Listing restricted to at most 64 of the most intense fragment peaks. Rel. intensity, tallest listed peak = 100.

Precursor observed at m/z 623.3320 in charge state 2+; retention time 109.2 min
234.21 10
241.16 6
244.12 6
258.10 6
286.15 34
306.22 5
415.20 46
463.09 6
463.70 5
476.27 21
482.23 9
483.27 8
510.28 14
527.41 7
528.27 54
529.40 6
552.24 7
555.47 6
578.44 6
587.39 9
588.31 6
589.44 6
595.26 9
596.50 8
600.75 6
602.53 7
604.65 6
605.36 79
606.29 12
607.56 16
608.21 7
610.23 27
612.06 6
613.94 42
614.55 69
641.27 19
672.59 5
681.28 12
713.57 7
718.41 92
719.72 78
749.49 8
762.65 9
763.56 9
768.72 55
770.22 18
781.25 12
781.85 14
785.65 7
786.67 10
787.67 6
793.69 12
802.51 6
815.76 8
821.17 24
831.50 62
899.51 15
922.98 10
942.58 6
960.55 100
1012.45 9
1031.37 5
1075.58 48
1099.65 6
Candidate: (+57.02)-IDELIEEISK - highly likely, 85%
Modifications: carbamidomethylation on the N-terminus
Molecular formula: C54H92N12O21
Error: -0.4 ppm
Share of listed intensity explained: 57%
Bonds covered: 9 of 9
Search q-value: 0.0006
Protein's organism: Staphylococcus aureus
Observed mass: 1244.649 Da
Fragment assignments: 960.55 [y8], 718.41 [y6], 605.36 [y5], 614.55 [precursor-H2O 2+], 831.50 [y7], 528.27 [b4], 1075.58 [y9], 415.20 [b3], 286.15 [b2], 476.27 [y4], 641.27 [b5], 899.51 [b7], 510.28 [b4-H2O], 606.29 [y5 iso1], 234.21 [y2], 587.39 [y5-H2O], 1012.45 [b8], 529.40 [b4 iso1], 1099.65 [b9], 258.10 [a2], 942.58 [y8-H2O]

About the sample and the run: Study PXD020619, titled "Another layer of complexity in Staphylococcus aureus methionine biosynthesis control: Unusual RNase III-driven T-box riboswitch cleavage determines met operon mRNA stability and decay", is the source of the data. The sample originates from Staphylococcus aureus subsp. aureus str. Newman. Sample conditions: strain: Newman; material: cells; medium: chemically defined medium without methionine; treatment: methionine addition after methionine deprivation; dose: 10 mM methionine; time: 240 min after methionine addition; method: Orbitrap Elite, label-free. Proteins were digested with trypsin. For these spectra the fragmentation method was CID. Low-resolution MS/MS; allow 0.5 m/z on fragment masses.